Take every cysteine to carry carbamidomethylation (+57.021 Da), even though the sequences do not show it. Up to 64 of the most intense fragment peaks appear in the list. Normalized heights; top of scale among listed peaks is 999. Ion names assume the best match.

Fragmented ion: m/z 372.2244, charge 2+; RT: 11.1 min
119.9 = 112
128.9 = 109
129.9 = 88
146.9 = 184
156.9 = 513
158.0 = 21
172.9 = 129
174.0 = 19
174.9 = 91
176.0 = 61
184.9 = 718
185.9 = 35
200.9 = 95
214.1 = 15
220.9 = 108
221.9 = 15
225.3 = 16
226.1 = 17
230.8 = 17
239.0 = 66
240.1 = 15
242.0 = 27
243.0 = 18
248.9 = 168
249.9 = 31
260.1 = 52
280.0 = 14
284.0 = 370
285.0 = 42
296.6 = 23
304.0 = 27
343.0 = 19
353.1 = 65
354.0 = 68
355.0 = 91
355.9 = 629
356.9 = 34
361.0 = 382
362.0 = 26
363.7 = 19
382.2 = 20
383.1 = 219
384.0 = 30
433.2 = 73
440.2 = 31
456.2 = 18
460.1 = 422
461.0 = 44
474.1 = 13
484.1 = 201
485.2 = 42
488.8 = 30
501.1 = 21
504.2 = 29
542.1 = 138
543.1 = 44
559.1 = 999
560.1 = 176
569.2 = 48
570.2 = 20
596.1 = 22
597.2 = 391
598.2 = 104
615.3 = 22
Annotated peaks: 174.9 y1 +R; 304.0 y2 +E; 361.0 y3 +G; 460.1 y4 +V; 559.1 y5 +V; 184.9 b2 +AI; 284.0 b3 +V; 383.1 b4 +V; 440.2 b5 +G; 569.2 b6 +E; 542.1 y5-NH3; 156.9 a2 or y1-H2O; 362.0 y3 isotope; 384.0 b4 isotope; 461.0 y4 isotope; 543.1 y5-NH3 isotope; 560.1 y5 isotope; 570.2 b6 isotope
Interpretation: AIVVGER
Assignment confidence: strong
Competing matches: nothing close
Modifications: none
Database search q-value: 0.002
Measured neutral mass: 742.434 Da
Stretches of unproven order: A1-I2

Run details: The sample was sourced from Mus musculus. Protein cleavage by trypsin. Acquisition instrument: LTQ Orbitrap Velos. Fragment tolerance: 0.5 m/z.